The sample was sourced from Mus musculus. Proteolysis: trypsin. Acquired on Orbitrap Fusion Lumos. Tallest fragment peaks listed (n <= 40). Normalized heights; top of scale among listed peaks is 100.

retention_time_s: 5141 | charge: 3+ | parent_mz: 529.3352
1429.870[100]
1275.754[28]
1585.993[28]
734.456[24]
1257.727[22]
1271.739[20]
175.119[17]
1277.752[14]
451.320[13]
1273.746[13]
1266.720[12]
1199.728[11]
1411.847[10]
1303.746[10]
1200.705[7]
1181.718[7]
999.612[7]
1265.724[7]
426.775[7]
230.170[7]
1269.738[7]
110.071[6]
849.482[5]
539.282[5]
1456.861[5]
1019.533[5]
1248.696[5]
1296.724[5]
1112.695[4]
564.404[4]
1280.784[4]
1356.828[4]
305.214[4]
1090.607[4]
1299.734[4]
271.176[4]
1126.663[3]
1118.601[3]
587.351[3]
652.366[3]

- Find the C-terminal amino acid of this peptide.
  Arginine, R.

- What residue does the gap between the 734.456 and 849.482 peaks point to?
  A gap of 115.026 fits aspartate (D), residue mass 115.027.

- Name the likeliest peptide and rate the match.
  (+304.21)-K(+304.21)DFISVLR
Conf.: very strong

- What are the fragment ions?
  175.119 -> y1+; 734.456 -> y6+; 849.482 -> y7+; 426.775 -> b2++; 999.612 -> b3+; 1112.695 -> b4+; 1199.728 -> b5+; 271.176 -> y2-NH3+; 1181.718 -> b5-H2O+; 1280.784 -> b6-H2O+; 1585.993 -> parent+; 305.214 -> tag ion

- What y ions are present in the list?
  y1, y6 and y7.

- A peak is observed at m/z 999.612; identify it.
  The signal at m/z 999.612 is annotated b3+: the first 3 residues (KDF), charge 1+.

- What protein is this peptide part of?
  RRP15-like protein (Rrp15, Q9CYX7), residues 208 to 215.